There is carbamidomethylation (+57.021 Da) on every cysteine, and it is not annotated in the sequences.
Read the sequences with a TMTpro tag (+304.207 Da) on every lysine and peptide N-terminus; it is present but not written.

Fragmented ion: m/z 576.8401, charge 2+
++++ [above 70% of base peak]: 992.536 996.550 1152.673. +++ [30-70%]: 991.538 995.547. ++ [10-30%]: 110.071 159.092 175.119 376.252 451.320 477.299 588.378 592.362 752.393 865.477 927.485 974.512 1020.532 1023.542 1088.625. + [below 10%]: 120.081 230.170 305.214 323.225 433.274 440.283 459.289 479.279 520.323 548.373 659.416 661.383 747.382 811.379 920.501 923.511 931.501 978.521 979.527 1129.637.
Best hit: SSICLLR (prob. 45%); alternatively SSLCILR (prob. 45%)
Peaks accounted for, taking the likeliest candidate: 175.119 is y1 | 305.214 is intact tag | 479.279 is b2 | 592.362 is b3 | 752.393 is b4 | 865.477 is b5 | 1152.673 is precursor

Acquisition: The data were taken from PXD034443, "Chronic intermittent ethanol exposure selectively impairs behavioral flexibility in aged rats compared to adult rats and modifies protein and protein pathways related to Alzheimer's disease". The specimen is from Rattus norvegicus. Digestion protease: trypsin. Instrument for these spectra: Q Exactive HF.